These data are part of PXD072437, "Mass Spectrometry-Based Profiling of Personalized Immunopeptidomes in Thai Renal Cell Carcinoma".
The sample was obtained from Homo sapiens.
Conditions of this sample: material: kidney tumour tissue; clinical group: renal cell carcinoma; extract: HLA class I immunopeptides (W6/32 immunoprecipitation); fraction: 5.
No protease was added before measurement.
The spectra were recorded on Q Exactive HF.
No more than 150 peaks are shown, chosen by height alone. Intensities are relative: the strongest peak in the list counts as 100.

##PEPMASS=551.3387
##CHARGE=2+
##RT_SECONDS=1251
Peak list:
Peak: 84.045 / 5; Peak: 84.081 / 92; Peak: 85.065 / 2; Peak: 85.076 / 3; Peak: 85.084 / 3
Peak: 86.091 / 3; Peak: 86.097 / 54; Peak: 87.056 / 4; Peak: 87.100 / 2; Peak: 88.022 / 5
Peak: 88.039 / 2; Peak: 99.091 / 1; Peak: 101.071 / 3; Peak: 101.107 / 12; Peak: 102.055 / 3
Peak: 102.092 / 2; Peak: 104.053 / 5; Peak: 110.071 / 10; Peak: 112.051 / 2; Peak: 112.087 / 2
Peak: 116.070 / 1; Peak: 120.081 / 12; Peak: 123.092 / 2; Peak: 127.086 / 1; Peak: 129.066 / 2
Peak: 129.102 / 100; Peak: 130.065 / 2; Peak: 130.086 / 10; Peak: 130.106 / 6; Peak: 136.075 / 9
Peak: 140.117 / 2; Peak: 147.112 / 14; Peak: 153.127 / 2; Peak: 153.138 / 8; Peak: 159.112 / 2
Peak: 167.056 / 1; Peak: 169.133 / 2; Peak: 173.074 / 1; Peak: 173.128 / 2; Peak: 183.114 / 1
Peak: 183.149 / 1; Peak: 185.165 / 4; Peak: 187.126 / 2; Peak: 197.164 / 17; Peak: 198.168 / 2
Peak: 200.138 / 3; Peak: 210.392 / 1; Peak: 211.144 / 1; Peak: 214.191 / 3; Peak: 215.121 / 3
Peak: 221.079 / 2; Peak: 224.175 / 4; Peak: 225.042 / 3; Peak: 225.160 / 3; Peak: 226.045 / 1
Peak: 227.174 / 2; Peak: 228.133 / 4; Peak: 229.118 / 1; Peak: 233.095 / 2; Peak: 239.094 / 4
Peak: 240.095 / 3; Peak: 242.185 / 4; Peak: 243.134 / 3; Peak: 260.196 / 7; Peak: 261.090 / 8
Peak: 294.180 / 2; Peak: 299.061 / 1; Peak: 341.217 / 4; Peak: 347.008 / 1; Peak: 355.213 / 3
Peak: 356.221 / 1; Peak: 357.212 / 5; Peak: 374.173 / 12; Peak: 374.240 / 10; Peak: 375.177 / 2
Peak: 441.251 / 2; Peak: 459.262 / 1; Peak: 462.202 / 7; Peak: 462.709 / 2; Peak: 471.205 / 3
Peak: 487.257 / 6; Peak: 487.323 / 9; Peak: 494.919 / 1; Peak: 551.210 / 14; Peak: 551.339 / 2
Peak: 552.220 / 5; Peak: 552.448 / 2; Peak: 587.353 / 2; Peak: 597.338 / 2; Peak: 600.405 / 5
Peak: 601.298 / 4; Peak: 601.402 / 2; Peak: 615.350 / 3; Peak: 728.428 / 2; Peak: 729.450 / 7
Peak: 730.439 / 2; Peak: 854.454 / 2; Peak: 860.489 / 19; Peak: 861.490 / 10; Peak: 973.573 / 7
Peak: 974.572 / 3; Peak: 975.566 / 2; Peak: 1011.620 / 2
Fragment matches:
ion	m/z
y1 +K	147.11
y2 +L	260.20
y3 +N	374.24
y4 +L	487.32
y5 +L	600.41
y8 +EML	973.57
b5	615.35
b6 +L	728.43
y1-H2O	129.10
y1-NH3	130.09
y2-H2O	242.19
y3-NH3	357.21
b5-H2O	597.34
a1	101.11
a5	587.35
parent^2+	551.34
int LLN	341.22
int EML	374.17
int EMLL	487.26
E-H2O immonium	84.05
K-NH3 immonium	84.08
L/I immonium	86.10
N immonium	87.06
E immonium	102.06
M immonium	104.05
K-NH3 immonium isotope	85.08
L/I immonium isotope	87.10
y1-H2O isotope	130.11
int EML isotope	375.18
y8 isotope	974.57
Leading candidate: KEMLLLNLK (0.99)
Mods: none
Mass error: +0.1 ppm
Explained intensity: 60%
Bond coverage: 6 of 8
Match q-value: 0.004
Species: Homo sapiens
Precursor neutral mass: 1100.663 Da
Residues whose order the peaks leave open: E2-L4